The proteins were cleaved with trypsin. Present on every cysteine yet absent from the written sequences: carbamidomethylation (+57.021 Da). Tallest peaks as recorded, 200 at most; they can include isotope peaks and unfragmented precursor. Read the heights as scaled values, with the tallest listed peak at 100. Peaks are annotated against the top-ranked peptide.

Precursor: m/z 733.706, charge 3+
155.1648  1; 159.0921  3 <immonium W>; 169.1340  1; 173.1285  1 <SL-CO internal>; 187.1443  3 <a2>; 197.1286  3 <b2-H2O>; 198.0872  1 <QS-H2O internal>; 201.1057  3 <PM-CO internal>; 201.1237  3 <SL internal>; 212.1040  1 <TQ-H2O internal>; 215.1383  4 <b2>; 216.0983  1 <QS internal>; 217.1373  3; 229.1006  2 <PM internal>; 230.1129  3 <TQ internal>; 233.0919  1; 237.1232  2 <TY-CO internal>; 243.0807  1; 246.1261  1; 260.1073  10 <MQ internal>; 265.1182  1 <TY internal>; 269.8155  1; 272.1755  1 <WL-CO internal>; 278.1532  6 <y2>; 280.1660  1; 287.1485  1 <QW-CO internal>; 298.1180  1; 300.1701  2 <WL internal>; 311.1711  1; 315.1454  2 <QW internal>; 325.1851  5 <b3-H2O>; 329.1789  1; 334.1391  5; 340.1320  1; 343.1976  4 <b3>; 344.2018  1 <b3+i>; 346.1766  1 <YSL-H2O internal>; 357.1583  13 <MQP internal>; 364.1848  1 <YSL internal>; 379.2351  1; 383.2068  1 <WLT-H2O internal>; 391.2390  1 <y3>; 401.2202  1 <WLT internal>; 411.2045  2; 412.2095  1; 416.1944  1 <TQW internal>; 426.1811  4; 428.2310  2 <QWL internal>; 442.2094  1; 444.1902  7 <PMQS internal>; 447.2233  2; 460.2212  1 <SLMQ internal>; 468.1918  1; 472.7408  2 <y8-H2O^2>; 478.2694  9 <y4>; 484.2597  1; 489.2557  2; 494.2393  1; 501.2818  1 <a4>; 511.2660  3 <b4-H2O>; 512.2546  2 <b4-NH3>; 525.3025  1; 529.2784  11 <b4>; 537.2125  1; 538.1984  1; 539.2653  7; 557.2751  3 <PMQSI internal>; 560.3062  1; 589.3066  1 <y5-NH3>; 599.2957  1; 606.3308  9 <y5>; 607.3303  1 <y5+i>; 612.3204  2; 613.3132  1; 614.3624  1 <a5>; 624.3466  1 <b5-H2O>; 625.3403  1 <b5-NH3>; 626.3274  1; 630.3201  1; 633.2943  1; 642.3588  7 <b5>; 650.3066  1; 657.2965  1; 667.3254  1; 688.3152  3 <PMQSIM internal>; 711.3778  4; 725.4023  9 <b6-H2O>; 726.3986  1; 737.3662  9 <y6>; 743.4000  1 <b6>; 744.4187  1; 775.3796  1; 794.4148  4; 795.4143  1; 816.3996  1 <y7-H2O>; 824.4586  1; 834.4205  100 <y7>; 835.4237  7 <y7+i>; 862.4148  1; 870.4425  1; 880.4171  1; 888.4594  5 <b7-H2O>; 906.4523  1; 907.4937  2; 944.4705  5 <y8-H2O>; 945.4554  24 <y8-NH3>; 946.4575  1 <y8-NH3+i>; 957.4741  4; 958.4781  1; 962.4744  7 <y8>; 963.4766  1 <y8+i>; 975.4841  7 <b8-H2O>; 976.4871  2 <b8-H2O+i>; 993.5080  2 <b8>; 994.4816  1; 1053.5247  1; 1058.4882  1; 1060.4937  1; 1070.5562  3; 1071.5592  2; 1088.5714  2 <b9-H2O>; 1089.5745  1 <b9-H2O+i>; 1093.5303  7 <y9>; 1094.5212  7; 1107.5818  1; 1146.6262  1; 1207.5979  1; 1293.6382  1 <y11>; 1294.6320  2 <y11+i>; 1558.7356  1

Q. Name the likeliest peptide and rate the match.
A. LTQWLTYSLMQPMQSIMK
Reliability: secure, 99%
Also possible: none

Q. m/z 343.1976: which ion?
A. The ion b3 gives the peak at m/z 343.1976; it corresponds to the first 3 residues (LTQ), charge 1+.

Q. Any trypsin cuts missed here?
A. No, none.